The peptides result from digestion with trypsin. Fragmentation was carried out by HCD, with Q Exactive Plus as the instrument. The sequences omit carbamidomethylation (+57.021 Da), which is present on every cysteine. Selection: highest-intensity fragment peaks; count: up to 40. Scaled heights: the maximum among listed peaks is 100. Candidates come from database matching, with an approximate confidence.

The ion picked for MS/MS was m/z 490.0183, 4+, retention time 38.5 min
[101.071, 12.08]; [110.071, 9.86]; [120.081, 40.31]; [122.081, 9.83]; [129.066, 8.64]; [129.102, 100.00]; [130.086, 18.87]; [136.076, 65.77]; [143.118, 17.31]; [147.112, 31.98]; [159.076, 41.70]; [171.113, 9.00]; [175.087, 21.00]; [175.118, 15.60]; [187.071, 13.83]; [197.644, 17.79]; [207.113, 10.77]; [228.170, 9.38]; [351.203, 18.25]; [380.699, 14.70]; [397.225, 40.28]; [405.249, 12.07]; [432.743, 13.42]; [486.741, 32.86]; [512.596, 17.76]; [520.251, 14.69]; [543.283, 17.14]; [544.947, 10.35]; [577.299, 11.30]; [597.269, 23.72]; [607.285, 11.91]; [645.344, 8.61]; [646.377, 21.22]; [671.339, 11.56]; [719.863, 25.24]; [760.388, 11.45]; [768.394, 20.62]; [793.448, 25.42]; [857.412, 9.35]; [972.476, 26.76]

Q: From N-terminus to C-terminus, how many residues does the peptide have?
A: The peptide is 19 residues long.

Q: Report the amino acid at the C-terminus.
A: It is lysine (K).

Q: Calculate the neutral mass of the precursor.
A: 1956.044 Da, obtained as 4 × (m/z − 1.00728).

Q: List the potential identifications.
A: VKPPPPGAQLPDDRGPSTK
Assignment confidence: 99%

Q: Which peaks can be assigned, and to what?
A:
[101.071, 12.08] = Q immonium; [110.071, 9.86] = ?; [120.081, 40.31] = ?; [122.081, 9.83] = ?; [129.066, 8.64] = ?; [129.102, 100.00] = y(1)-H2O; [130.086, 18.87] = y(1)-NH3; [136.076, 65.77] = ?; [143.118, 17.31] = ?; [147.112, 31.98] = y(1); [159.076, 41.70] = ?; [171.113, 9.00] = ?; [175.087, 21.00] = ?; [175.118, 15.60] = ?; [187.071, 13.83] = ?; [197.644, 17.79] = ?; [207.113, 10.77] = ?; [228.170, 9.38] = b(2); [351.203, 18.25] = ?; [380.699, 14.70] = y(7)(2+); [397.225, 40.28] = ?; [405.249, 12.07] = b(4)-NH3; [432.743, 13.42] = ?; [486.741, 32.86] = y(9)(2+); [512.596, 17.76] = y(15)(3+); [520.251, 14.69] = ?; [543.283, 17.14] = y(10)(2+); [544.947, 10.35] = y(16)(3+); [577.299, 11.30] = y(17)(3+); [597.269, 23.72] = ?; [607.285, 11.91] = ?; [645.344, 8.61] = ?; [646.377, 21.22] = ?; [671.339, 11.56] = y(13)(2+); [719.863, 25.24] = y(14)(2+); [760.388, 11.45] = y(7); [768.394, 20.62] = y(15)(2+); [793.448, 25.42] = ?; [857.412, 9.35] = y(8)-H2O; [972.476, 26.76] = y(9)

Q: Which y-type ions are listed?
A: y1, y7, y9, y10, y13, y14, y15, y16 and y17.

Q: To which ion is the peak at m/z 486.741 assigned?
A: Peak m/z 486.741 -> y(9)(2+): the last 9 residues (PDDRGPSTK), charge 2+.